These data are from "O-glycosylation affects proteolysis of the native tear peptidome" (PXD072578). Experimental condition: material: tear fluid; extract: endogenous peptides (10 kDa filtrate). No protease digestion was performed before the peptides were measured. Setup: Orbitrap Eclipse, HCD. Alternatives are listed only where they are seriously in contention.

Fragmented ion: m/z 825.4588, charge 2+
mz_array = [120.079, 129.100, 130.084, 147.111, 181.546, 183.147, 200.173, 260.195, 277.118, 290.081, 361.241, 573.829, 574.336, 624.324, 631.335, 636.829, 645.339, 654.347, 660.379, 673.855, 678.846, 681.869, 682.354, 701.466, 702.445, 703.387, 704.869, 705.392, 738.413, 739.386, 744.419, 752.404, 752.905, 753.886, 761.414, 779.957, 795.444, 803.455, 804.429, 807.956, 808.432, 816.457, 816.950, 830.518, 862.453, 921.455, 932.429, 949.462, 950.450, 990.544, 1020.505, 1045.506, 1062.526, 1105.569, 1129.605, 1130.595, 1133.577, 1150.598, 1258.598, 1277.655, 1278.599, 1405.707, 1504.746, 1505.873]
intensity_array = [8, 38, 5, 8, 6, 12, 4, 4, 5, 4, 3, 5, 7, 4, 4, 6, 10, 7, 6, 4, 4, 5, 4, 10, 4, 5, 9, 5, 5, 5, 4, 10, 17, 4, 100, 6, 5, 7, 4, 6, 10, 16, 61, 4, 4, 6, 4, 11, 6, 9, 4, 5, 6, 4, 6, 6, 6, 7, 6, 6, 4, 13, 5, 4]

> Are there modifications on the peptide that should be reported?
Yes: carbamidomethylation on C6.

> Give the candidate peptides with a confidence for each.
{"KVFERC[+57.0215]ELARTLK": "near certain, 99%"}

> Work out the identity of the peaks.
120.079 -> Imm-F; 129.100 -> y1-H2O; 130.084 -> y1-NH3; 147.111 -> y1; 200.173 -> a2; 260.195 -> y2; 277.118 -> FE internal; 290.081 -> C[+57.0215]E internal; 361.241 -> y3; 573.829 -> y9++; 636.829 -> b10-NH3++; 645.339 -> b10++; 660.379 -> b5; 701.466 -> y6; 752.404 -> b12++; 752.905 -> y12-NH3++; 761.414 -> y12++; 816.457 -> precursor-H2O++; 816.950 -> precursor-NH3++; 830.518 -> y7; 921.455 -> a7; 932.429 -> b7-NH3; 949.462 -> b7; 990.544 -> y8; 1045.506 -> b8-NH3; 1062.526 -> b8; 1129.605 -> y9-NH3; 1133.577 -> b9; 1405.707 -> y11-NH3

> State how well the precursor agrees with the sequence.
The m/z should be 825.4614 in theory, so the error is -3.2 ppm.

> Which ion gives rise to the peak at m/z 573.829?
At m/z 573.829: y9++, corresponding to the last 9 residues (RCELARTLK), charge 2+.

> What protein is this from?
Lysozyme C (LYZ, P61626), residues 19 to 31.

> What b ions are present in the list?
b5, b7, b8, b9, b10 and b12.